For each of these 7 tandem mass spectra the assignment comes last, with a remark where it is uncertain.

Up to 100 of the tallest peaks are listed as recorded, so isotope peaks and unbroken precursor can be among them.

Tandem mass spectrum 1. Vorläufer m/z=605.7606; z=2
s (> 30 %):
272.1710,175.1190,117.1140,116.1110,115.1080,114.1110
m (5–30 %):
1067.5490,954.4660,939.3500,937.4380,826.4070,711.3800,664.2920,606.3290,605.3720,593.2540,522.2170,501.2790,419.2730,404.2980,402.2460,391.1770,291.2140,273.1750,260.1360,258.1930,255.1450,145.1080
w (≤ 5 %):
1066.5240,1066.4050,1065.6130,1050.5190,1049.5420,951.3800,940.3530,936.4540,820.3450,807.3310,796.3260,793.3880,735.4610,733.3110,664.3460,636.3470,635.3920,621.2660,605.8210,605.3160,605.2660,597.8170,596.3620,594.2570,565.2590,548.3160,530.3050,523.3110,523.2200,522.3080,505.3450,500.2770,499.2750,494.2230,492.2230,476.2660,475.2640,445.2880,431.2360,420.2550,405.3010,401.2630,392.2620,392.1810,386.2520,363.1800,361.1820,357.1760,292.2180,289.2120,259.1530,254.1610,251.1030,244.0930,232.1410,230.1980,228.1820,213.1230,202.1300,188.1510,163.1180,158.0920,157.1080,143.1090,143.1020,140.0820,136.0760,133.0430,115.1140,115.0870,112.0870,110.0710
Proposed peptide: no peptide assigned

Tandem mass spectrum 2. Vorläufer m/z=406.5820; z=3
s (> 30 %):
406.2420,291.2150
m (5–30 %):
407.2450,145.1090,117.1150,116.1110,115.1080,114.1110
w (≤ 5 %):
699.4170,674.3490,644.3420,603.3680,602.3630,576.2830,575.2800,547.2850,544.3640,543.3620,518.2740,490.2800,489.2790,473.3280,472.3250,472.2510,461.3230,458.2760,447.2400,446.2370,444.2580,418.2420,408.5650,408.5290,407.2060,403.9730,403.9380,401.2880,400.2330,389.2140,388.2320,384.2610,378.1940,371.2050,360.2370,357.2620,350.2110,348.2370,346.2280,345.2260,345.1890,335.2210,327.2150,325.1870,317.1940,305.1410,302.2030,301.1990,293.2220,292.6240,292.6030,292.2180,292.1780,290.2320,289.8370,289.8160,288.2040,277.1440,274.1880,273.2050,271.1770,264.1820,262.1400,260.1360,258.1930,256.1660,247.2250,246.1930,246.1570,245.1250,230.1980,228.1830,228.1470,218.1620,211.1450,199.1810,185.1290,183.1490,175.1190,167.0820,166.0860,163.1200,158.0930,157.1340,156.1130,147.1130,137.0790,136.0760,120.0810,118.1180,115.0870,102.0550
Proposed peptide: [iTRAQ4plex]-QK[iTRAQ4plex]REAAAR
Estimated probability: 0.75
Not ruled out: something unlisted (0.25)
Assigned peaks: 175.12 = y1+, 246.16 = y2+, 317.19 = y3+, 388.23 = y4+, 158.09 = y1-NH3+, 228.15 = y2-H2O+, 371.21 = y4-NH3+, 264.18 = b2-H2O++, 102.06 = Imm-E, 145.11 = intact tag, 114.11 = tag reporter, 115.11 = tag reporter, 116.11 = tag reporter, 117.12 = tag reporter, 118.12 = tag reporter isotope

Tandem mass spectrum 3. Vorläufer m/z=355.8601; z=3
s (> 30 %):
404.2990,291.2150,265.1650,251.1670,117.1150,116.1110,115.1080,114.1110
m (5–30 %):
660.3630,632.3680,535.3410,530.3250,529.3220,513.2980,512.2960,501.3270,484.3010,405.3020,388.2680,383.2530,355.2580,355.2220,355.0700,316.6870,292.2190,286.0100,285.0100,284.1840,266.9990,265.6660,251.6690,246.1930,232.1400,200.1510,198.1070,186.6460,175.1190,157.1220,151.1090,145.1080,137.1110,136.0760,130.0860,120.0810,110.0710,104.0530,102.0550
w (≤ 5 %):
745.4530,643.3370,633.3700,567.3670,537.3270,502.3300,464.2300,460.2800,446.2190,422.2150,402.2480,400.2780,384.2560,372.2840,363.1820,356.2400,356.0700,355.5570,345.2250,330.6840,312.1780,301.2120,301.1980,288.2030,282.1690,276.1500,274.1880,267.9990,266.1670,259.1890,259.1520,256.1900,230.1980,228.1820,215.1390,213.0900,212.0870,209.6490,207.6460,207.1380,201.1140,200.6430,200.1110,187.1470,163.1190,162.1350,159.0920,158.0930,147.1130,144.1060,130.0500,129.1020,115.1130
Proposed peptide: not identified

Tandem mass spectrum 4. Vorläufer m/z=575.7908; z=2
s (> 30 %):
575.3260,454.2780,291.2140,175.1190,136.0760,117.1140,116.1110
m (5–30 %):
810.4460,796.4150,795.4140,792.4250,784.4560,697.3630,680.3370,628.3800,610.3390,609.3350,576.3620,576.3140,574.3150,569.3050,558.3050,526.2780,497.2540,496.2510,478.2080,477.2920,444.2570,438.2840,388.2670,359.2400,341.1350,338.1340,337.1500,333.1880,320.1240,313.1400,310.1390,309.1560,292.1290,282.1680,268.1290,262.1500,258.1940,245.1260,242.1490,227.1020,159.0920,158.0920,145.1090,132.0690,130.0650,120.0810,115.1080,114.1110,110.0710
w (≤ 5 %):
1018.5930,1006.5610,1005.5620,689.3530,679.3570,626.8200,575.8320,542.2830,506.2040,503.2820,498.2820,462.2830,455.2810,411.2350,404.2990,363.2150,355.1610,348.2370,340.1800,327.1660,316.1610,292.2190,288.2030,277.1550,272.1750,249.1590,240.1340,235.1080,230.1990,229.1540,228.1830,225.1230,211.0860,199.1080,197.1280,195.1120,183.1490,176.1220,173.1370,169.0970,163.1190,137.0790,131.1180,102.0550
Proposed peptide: no confident match

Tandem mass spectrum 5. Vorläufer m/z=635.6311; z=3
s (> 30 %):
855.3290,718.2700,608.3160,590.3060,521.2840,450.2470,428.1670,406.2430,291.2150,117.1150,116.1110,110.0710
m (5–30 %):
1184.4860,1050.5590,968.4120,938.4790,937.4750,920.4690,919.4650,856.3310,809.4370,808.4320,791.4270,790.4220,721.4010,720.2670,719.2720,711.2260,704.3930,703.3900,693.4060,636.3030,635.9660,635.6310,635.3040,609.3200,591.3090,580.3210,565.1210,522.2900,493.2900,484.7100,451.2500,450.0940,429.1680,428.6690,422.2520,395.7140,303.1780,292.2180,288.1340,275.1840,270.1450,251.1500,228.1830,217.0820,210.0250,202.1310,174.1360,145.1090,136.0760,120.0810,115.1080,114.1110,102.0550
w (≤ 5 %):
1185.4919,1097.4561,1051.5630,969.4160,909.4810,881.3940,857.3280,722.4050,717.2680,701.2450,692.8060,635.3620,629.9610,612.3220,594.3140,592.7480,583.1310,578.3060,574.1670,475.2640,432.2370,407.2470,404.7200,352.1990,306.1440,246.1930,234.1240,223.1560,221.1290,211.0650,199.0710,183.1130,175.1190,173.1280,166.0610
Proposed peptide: no reliable match

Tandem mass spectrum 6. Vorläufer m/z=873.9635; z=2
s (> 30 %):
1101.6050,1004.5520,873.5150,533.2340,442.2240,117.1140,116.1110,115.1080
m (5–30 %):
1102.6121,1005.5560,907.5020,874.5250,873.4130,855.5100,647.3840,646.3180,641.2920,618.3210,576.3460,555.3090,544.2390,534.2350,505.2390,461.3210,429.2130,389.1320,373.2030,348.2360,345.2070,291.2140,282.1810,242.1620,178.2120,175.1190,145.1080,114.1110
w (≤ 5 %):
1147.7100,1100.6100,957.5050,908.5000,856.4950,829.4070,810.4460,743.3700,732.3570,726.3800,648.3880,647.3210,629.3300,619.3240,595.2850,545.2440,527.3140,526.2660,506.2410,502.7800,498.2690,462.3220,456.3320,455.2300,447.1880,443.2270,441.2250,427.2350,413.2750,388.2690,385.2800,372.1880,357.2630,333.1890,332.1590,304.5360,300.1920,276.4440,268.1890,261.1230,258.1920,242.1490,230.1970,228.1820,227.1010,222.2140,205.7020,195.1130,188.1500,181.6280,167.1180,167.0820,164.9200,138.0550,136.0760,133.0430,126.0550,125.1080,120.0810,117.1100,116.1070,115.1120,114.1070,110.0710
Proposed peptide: unidentified

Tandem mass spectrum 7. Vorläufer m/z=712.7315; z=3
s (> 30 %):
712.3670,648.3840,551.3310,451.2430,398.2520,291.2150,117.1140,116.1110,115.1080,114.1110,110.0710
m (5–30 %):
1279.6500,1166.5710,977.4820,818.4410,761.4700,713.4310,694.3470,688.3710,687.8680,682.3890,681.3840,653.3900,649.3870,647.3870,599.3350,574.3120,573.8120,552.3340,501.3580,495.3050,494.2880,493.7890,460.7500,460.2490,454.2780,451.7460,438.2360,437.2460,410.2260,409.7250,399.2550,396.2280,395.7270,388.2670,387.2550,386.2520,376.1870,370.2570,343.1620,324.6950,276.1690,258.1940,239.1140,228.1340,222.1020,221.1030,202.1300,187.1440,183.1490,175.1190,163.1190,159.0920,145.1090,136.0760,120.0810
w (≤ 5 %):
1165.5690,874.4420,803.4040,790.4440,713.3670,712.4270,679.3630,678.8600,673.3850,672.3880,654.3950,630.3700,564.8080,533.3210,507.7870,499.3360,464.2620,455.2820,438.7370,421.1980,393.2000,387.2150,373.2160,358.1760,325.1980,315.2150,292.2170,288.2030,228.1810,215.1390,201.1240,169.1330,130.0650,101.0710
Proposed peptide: [iTRAQ4plex]-GPVPWHTINLDLPPYK[iTRAQ4plex] selected as M+1
Estimated probability: 0.90
Molecular formula: C97[13C]6H155N23[15N]2O24
Assigned peaks: 291.22 = y1+, 454.28 = y2+, 551.33 = y3+, 276.17 = y3++, 648.38 = y4+, 324.70 = y4++, 761.47 = y5+, 202.13 = b1+, 398.25 = b3+, 495.31 = b4+, 681.38 = b5+, 818.44 = b6+, 409.73 = b6++, 460.25 = b7++, 573.81 = b9++, 687.87 = b11++, 533.32 = y3-H2O+, 630.37 = y4-H2O+, 451.24 = b7-H2O++, 507.79 = b8-H2O++, 564.81 = b9-H2O++, 678.86 = b11-H2O++, 370.26 = a3+, 653.39 = a5+, 790.44 = a6+, 187.14 = internal TI-CO, 215.14 = internal TI, 221.10 = internal HT-H2O, 228.13 = internal IN, 239.11 = internal HT, 343.16 = internal NLD, 358.18 = internal PPY, 421.20 = internal PWH, 110.07 = Imm-H, 136.08 = Imm-Y, 159.09 = Imm-W, 145.11 = intact tag, 114.11 = tag reporter, 115.11 = tag reporter, 116.11 = tag reporter, 117.11 = tag reporter, 292.22 = y1+ isotope, 325.20 = y4++ isotope, 399.26 = b3+ isotope, 410.23 = b6++ isotope, 451.75 = b7-H2O++ isotope, 455.28 = y2+ isotope, 460.75 = b7++ isotope, 552.33 = y3+ isotope, 574.31 = b9++ isotope, 649.39 = y4+ isotope, 654.40 = a5+ isotope, 679.36 = b11-H2O++ isotope, 682.39 = b5+ isotope, 688.37 = b11++ isotope

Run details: Taxonomy: Mus musculus. The proteins underwent trypsin digestion. Data acquired on Q Exactive.